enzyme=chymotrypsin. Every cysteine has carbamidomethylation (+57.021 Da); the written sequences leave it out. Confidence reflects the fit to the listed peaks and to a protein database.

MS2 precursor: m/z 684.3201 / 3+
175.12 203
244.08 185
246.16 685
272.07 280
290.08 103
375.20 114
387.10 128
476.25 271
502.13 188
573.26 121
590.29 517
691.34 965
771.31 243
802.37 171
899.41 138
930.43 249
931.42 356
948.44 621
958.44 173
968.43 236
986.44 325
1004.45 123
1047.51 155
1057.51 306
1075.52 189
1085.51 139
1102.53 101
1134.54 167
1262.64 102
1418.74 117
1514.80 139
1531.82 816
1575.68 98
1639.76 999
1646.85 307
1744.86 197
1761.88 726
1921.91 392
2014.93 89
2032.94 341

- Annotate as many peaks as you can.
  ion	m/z
y1 +R	175.12
y2 +A	246.16
y3 +E	375.20
y4 +T	476.25
y5 +N	590.29
y6 +T	691.34
y8 +QE	948.44
y9 +V	1047.51
y10 +S	1134.54
y11 +K	1262.64
y12 +R	1418.74
y13 +L	1531.82
y14 +D	1646.85
y15 +D	1761.88
y16 +C	1921.91
b2 +EC	290.08
b8	1004.45
y5-NH3	573.26
y7-H2O	802.37
y8-H2O	930.43
y8-NH3	931.42
y13-NH3	1514.80
y15-NH3	1744.86
b2-H2O	272.07
b3-H2O	387.10
b4-H2O	502.13
b6-H2O	771.31
b7-H2O	899.41
b8-H2O	986.44
b9-H2O	1085.51

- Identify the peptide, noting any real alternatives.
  {"ECDDLRKSVQETNTEAR": "confident"}

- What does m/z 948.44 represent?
  The annotation at m/z 948.44 is y8, which stands for the last 8 residues (QETNTEAR), charge 1+.

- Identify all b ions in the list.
  b2 and b8.

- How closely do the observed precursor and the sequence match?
  The error is 0.0 ppm relative to the theoretical m/z of 684.3201.